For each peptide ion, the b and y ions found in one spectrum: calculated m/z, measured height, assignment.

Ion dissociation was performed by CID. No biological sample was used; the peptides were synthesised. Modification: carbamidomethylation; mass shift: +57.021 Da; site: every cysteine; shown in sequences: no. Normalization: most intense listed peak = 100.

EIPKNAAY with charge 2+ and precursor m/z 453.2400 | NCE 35
182.0812  44 y1
234.6445  2 b4^2
243.1339  22 b2
253.1183  5 y2
291.6659  1 b5^2
324.1554  6 y3
327.1845  1 b6^2
332.1767  100 y6^2
340.1867  6 b3
362.7030  23 b7^2
388.7187  6 y7^2
438.1983  25 y4
566.2933  5 y5
582.3246  3 b5
653.3617  1 b6
663.3461  57 y6
724.3988  19 b7

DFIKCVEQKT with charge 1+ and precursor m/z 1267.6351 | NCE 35
376.1867  1 b3
504.2816  2 b4
604.3301  3 y5
664.3123  11 b5
763.3807  18 b6
764.3607  13 y6
892.4233  33 b7
1005.5397  5 y8
1020.4819  30 b8
1148.5769  100 b9
1152.6082  23 y9

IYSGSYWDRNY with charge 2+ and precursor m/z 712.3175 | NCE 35
277.1547  24 b2
296.1241  6 y2
364.1867  13 b3
377.1694  5 y5^2
421.2082  3 b4
452.2252  24 y3
502.2170  5 y7^2
508.2402  5 b5
530.7278  9 y8^2
564.7591  10 b9^2
567.2521  32 y4
574.2438  30 y9^2
621.7805  54 b10^2
655.7755  24 y10^2
671.3035  23 b6
753.3315  47 y5
857.3828  10 b7
916.3948  23 y6
972.4098  15 b8
1003.4268  13 y7
1060.4482  27 y8
1128.5109  18 b9
1147.4803  100 y9
1242.5538  1 b10
1310.5437  5 y10

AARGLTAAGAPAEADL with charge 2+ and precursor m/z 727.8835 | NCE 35
299.1826  2 b3
318.1660  1 y3
356.2041  1 b4
447.2086  2 y4
469.2881  7 b5
504.7829  2 b12^2
569.3042  15 b13^2
570.3358  6 b6
604.8228  18 b14^2
615.2985  78 y6
641.3729  13 b7
656.8464  3 y14^2
662.3362  32 b15^2
686.3356  6 y7
692.3650  3 y15^2
712.4100  20 b8
743.3570  8 y8
769.4315  7 b9
814.3941  9 y9
840.4686  100 b10
885.4312  5 y10
937.5214  1 b11
986.4789  5 y11
1008.5585  8 b12
1137.6011  7 b13
1156.5845  2 y13
1208.6382  2 b14

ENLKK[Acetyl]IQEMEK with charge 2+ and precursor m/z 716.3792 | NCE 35
244.0928  2 b2
276.1554  4 y2
328.1923  6 b5^2
332.6522  2 y5^2
357.1768  3 b3
384.7343  59 b6^2
389.1942  2 y6^2
407.1959  4 y3
448.7636  1 b7^2
474.2469  2 y7^2
485.2718  3 b4
513.2849  4 b8^2
536.2385  8 y4
538.2944  18 y8^2
578.8052  7 b9^2
594.8365  15 y9^2
643.3265  7 b10^2
651.8579  100 y10^2
655.3774  3 b5
664.2971  9 y5
768.4614  5 b6
777.3811  11 y6
896.5200  4 b7
947.4866  18 y7
1025.5626  4 b8
1075.5817  9 y8
1156.6030  7 b9
1188.6656  3 y9
1285.6456  10 b10
1302.7086  2 y10

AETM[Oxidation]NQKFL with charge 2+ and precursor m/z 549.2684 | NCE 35
201.0870  7 b2
279.1703  22 y2
302.1347  2 b3
398.7047  2 y6^2
407.2653  13 y3
410.1869  6 b7^2
449.1701  30 b4
483.7211  100 b8^2
513.7499  3 y8^2
535.3239  6 y4
563.2130  2 b5
649.3668  6 y5
691.2715  10 b6
796.4022  3 y6
819.3665  36 b7
897.4499  17 y7
966.4349  13 b8

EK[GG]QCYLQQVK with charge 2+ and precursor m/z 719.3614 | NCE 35
246.1812  19 y2
372.1878  26 b2
374.2398  40 y3
389.7265  2 y6^2
469.7419  4 y7^2
500.2463  24 b3
502.2984  86 y4
533.7711  5 y8^2
596.7744  2 b8^2
615.3824  83 y5
646.3086  13 b9^2
654.8401  33 y9^2
660.2770  7 b4
778.4457  53 y6
823.3403  7 b5
936.4244  21 b6
938.4764  85 y7
1064.4829  11 b7
1066.5350  100 y8
1192.5415  7 b8
1291.6100  25 b9

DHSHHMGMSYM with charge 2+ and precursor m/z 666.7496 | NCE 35
253.0931  21 b2
313.1216  18 y2
340.1252  4 b3
400.1537  8 y3
401.6561  6 b7^2
467.1764  25 b8^2
477.1841  6 b4
510.6924  35 b9^2
531.1942  4 y4
540.7066  1 y9^2
588.2156  8 y5
592.2240  75 b10^2
609.2361  100 y10^2
614.2430  27 b5
719.2561  14 y6
745.2834  27 b6
802.3049  11 b7
856.3150  20 y7
933.3454  41 b8
993.3740  21 y8
1020.3774  10 b9
1080.4060  39 y9
1183.4408  1 b10

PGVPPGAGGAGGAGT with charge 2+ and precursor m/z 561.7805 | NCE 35
254.1499  35 b3
351.2027  2 b4
362.1670  2 y5
490.2256  2 y7
505.2769  2 b6
547.2471  9 y8
576.3140  9 b7
618.2842  1 y9
633.3355  2 b8
690.3569  1 b9
761.3940  4 b10
772.3584  2 y11
818.4155  1 b11
869.4112  100 y12
875.4370  2 b12
946.4741  6 b13
1003.4955  2 b14

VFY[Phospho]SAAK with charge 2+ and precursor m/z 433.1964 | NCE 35
147.1128  22 y1
218.1499  2 y2
247.1441  18 b2
289.1870  1 y3
376.2191  6 y4
383.6622  7 y6^2
490.1738  5 b3
619.2487  100 y5
648.2429  2 b5
719.2800  36 b6
766.3171  28 y6

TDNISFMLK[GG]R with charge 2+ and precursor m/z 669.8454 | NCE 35
217.0819  2 b2
331.1248  18 b3
417.2568  21 y2
444.2089  14 b4
504.7866  2 y7^2
530.3409  22 y3
531.2409  9 b5
561.8080  19 y8^2
619.3215  3 y9^2
661.3814  42 y4
678.3093  2 b6
808.4498  31 y5
809.3498  18 b7
895.4818  100 y6
922.4339  5 b8
1008.5659  9 y7
1122.6088  2 y8
1164.5718  8 b9

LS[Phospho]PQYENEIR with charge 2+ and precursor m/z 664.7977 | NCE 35
281.0897  24 b2
288.2030  23 y2
417.2456  8 y3
476.2302  1 y7^2
506.2010  12 b4
524.7565  100 y8^2
531.2885  27 y4
608.2557  37 y9^2
660.3311  2 y5
798.3069  5 b6
823.3945  27 y6
951.4531  8 y7
1041.3925  5 b8
1048.5059  47 y8
1154.4766  3 b9

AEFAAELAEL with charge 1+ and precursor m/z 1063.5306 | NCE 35
419.1925  2 b4
490.2296  1 b5
574.3083  1 y5
619.2722  7 b6
645.3454  2 y6
732.3563  29 b7
803.3934  51 b8
863.4509  2 y8
932.4360  100 b9